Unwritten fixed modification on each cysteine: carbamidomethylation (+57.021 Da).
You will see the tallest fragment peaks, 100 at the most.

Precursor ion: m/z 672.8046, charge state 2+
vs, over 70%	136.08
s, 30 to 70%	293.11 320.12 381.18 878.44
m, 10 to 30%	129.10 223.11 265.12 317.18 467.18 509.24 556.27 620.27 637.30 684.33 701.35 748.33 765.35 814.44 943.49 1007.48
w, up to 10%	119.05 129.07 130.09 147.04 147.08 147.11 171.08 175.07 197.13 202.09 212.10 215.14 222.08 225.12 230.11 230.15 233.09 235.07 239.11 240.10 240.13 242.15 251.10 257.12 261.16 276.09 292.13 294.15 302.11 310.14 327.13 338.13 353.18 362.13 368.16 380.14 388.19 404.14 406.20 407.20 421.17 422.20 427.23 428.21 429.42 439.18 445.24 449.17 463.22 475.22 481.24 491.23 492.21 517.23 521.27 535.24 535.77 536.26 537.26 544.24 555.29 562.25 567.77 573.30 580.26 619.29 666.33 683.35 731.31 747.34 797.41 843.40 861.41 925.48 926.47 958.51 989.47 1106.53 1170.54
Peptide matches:
#1 SSYELQQQSM(ox)K (0.99)
Modified residues: oxidation on M10
Monoisotopic mass: 1343.6027 Da
Precursor mass error: -6.0 ppm
Explained intensity: 76%
Bond coverage: 9 of 10
Protein match: Muscarinic acetylcholine receptor M3 (CHRM3, P20309)
Location: 291-301
Taxon: Homo sapiens
Neutral mass: 1343.595 Da
Stretches of unproven order: none
Labelled peaks:
129.10	y1-H2O+
130.09	y1-NH3+
136.08	imm(Y)
147.08	a2+
147.11	y1+
175.07	b2+
223.11	internal SY-CO
230.15	y2-CH4SO+
233.09	internal SY-H2O
235.07	internal SM(ox)
242.15	internal LQ
251.10	internal SY
257.12	internal QQ
265.12	internal YE-CO
293.11	internal YE
294.15	y2+
310.14	a3+
317.18	y3-CH4SO+
320.12	b3-H2O+
338.13	b3+
362.13	internal SYE-H2O
380.14	internal SYE
381.18	y3+
388.19	internal YEL-H2O
406.20	internal YEL
439.18	a4+
445.24	y4-CH4SO+
449.17	b4-H2O+
467.18	b4+
491.23	y4-H2O+
492.21	y4-NH3+
509.24	y4+
562.25	b5-H2O+
573.30	y5-CH4SO+
580.26	b5+
619.29	y5-H2O+
620.27	y5-NH3+
637.30	y5+
701.35	y6-CH4SO+
747.34	y6-H2O+
748.33	y6-NH3+
765.35	y6+
814.44	y7-CH4SO+
861.41	y7-NH3+
878.44	y7+
943.49	y8-CH4SO+
989.47	y8-H2O+
1007.48	y8+
1170.54	y9+

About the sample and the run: The material is from Homo sapiens. MS/MS fragmentation: HCD.